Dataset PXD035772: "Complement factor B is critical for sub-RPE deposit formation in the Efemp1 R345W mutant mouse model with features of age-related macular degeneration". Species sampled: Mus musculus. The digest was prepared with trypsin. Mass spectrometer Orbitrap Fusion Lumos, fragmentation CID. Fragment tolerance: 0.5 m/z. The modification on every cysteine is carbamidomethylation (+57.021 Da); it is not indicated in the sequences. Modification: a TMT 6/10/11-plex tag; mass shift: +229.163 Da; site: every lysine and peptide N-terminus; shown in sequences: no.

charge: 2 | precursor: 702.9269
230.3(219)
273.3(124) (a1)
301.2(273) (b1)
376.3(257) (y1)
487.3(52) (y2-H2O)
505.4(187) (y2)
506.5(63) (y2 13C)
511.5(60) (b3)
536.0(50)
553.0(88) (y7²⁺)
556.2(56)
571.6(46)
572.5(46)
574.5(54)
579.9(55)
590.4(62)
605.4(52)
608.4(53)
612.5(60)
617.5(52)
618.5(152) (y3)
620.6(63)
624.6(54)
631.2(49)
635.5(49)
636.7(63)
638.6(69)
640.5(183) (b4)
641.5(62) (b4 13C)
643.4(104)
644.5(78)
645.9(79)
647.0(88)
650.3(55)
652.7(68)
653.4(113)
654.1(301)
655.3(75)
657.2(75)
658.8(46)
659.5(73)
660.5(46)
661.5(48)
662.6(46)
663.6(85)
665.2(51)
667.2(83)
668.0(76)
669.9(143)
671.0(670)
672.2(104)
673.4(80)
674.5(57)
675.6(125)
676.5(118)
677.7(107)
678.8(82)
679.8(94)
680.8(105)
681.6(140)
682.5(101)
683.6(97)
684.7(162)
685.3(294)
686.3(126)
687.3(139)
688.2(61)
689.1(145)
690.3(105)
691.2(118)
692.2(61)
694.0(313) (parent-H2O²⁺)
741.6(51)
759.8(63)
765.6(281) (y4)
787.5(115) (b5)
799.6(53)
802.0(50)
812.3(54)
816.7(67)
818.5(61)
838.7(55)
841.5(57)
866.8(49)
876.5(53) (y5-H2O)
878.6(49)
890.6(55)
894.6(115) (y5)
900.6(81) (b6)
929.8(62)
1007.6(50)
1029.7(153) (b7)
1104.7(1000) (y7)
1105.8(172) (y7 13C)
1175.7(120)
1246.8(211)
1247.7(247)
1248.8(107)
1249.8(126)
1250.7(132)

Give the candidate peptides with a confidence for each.
APLEFIEK (almost certain, 99%)

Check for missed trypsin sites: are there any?
None were missed.